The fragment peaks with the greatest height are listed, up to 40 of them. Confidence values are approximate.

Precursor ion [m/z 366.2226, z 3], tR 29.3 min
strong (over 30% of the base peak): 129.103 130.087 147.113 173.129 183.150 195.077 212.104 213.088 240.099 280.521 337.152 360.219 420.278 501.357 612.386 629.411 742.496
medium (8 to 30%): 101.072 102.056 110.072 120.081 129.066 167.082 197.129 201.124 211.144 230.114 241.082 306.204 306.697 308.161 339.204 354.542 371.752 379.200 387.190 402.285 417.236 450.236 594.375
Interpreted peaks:
y1	147.113
y3	402.285
y4	501.357
y5	629.411
y6	742.496
y6 2+	371.752
y7 2+	420.278
y7 3+	280.521
y1-H2O	129.103
y1-NH3	130.087
y5-NH3	612.386
y5-NH3 2+	306.697
b2-H2O	240.099
b2-NH3	241.082
b3-H2O	337.152
b4-H2O	450.236
b7-H2O 2+	417.236
a1	101.072
a2	230.114
p-H2O 3+	360.219
int. PL-CO	183.150
int. PL	211.144
int. PLQ	339.204
int. PLQVR	594.375
Imm-E	102.056
Sequence: QEPLQVRVK (confident)
Calculated monoisotopic mass: 1095.6400 Da; Intensity explained: 73%; Protein match: Proton-coupled zinc antiporter SLC30A9, mitochondrial (SLC30A9, Q6PML9); Organism: Homo sapiens; Observed mass: 1095.646 Da; Order taken from the database: Q1-E2, R7-V8

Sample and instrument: Material from Homo sapiens was analysed. Experimental condition: method: Q Exactive, LC-MS/MS. Digest: trypsin. Precursor fragmentation: HCD.